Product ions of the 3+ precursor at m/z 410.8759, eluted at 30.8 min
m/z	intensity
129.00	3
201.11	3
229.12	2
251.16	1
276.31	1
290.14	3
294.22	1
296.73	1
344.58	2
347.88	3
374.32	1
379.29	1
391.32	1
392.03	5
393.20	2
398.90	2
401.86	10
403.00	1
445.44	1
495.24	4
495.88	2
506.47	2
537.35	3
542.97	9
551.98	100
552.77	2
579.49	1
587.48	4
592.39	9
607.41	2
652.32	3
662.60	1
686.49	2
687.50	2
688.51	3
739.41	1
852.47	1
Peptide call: GAIHLSDENFK - 0.99
Monoisotopic mass: 1229.6041 Da
Share of listed intensity explained: 69%
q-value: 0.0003
Precursor neutral mass: 1229.606 Da
Fragment assignments: y4 = 537.35, y5 = 652.32, y7 = 852.47, y8^2 = 495.24, y9^2 = 551.98, y10^2 = 587.48, y10^3 = 392.03, b2 = 129.00, b6^2 = 290.14, b7^2 = 347.88, b10^2 or y9-18^2 = 542.97

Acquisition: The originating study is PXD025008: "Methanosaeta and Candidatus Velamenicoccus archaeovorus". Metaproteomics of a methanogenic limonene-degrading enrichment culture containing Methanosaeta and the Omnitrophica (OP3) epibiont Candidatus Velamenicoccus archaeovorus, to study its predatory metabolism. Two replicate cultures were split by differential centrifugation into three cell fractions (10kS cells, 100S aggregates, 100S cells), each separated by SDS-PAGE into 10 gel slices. Experimental condition: run type: fraction series; organism: Methanosaeta and Candidatus Velamenicoccus archaeovorus (enrichment culture); material: cells; medium: methanogenic medium with limonene as carbon source; fraction: gel slice 10. Digestion: trypsin. Peptides were fragmented with CID and the spectra were recorded on LTQ Orbitrap Velos. The fragment scans are low resolution (about ±0.5 m/z).